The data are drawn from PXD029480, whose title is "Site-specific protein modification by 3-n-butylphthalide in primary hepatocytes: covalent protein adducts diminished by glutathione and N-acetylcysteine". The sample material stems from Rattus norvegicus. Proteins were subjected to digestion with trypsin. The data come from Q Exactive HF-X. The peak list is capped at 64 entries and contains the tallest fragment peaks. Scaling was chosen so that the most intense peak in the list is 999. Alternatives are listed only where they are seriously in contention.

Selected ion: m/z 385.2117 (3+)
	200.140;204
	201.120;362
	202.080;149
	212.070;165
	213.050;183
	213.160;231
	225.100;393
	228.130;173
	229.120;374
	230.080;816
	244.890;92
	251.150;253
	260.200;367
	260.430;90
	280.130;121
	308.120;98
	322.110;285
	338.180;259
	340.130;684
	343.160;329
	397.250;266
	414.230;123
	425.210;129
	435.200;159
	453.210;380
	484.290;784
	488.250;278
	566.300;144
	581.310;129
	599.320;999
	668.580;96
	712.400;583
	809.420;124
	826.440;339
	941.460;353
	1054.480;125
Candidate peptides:
- VLDNLDSHLK (99%)
Modified residues: none
Theoretical neutral mass: 1152.6139 Da
Explained intensity: 59%
Protein match: L-gulonolactone oxidase (Gulo, P10867)
Location: 202-211
Protein's organism: Rattus norvegicus
Measured neutral mass: 1152.613 Da
Specificity: one end was not made by the enzyme
Order not shown by the fragments: V1-L2, L9-K10
Peak identities: b2 = 213.160, int SH = 225.100, int LD = 229.120, int HL = 251.150, y2 = 260.200, int SHL = 338.180, int LDN = 343.160, y3 = 397.250, b4-NH3 = 425.210, int LDSH = 453.210, y4 = 484.290, y5-H2O = 581.310, y5 = 599.320, y6 = 712.400, y7-NH3 = 809.420, y7 = 826.440, y8 = 941.460